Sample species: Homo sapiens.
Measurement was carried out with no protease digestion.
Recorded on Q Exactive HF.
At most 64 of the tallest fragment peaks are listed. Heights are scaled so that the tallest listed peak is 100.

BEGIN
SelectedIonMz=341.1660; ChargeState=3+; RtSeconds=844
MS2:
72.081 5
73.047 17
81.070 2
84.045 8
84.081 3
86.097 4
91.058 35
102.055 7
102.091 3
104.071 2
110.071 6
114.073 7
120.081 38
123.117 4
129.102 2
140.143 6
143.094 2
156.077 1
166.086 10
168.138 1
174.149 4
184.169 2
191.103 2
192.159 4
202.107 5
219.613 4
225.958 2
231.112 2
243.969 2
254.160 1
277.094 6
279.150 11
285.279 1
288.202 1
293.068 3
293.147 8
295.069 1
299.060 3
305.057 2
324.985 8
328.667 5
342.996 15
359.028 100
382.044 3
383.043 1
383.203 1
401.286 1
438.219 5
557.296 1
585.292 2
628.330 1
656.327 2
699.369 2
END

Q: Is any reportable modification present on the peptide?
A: None to report.

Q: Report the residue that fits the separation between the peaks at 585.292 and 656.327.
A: Subtraction gives 71.035, which matches the residue mass of alanine (A) (71.037).

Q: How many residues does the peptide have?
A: 9 residues.

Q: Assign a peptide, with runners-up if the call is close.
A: RSHGFAAEF
P(correct): 95%
Could also be: none in contention

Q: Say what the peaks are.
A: 84.045 is imm(E-H2O); 102.055 is imm(E); 110.071 is imm(H); 120.081 is imm(F); 166.086 is y1; 191.103 is b3++; 219.613 is b4++; 293.147 is b5++; 328.667 is b6++; 438.219 is b4; 557.296 is a5; 585.292 is b5; 628.330 is a6; 656.327 is b6

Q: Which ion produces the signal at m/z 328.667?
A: m/z 328.667 is assigned as b6++, that is, the first 6 residues (RSHGFA), charge 2+.

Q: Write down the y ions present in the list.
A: y1.

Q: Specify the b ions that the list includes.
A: b3, b4, b5 and b6.